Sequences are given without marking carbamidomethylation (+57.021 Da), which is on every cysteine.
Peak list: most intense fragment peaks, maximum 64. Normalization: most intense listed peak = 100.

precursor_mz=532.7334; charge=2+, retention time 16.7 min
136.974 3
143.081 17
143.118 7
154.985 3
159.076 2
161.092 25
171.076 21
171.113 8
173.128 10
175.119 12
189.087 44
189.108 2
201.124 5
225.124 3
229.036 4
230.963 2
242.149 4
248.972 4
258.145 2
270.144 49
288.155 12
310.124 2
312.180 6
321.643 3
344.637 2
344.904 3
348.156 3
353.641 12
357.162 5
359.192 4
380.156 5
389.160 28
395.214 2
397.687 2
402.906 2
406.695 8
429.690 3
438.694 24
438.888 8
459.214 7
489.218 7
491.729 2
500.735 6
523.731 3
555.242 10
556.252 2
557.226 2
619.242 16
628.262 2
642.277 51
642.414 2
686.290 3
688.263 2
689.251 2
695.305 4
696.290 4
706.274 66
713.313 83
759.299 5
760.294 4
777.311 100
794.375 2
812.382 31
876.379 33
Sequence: STVASCM(+15.99)HR
Est. probability: 99%
PTMs: oxidation on M7
Molecular formula: C40H69N15O15S2
Share of listed intensity explained: 89%
Bonds covered: 8 of 8
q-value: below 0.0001
Source protein: Calcium/calmodulin-dependent protein kinase type II subunit alpha (CAMK2A, Q9UQM7)
Protein's organism: Homo sapiens
Precursor neutral mass: 1063.452 Da
Peaks accounted for: 143.118 int. VA-CO, 159.076 int. AS, 161.092 a2, 171.076 b2-H2O, 171.113 int. VA, 173.128 int. TV-CO, 175.119 y1, 189.087 b2, 201.124 int. TV, 258.145 int. VAS, 270.144 b3-H2O, 288.155 b3, 310.124 y4++, 312.180 y2, 321.643 y5-CH4SO++, 344.637 y5-H2O++, 353.641 y5++, 357.162 y6-CH4SO++, 359.192 b4, 380.156 y6-H2O++, 389.160 y6++, 395.214 y3-CH4SO, 406.695 y7-CH4SO++, 429.690 y7-H2O++, 438.694 y7++, 459.214 y3, 489.218 y8++, 500.735 parent-CH4SO++, 523.731 parent-H2O++, 555.242 y4-CH4SO, 619.242 y4, 642.277 y5-CH4SO, 688.263 y5-H2O, 689.251 y5-NH3, 706.274 y5, 713.313 y6-CH4SO, 759.299 y6-H2O, 777.311 y6, 812.382 y7-CH4SO, 876.379 y7

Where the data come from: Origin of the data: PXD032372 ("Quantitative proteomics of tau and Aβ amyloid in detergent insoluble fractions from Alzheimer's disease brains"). The sample was obtained from Homo sapiens. Proteins were subjected to digestion with trypsin. Instrument: Orbitrap Eclipse, HCD.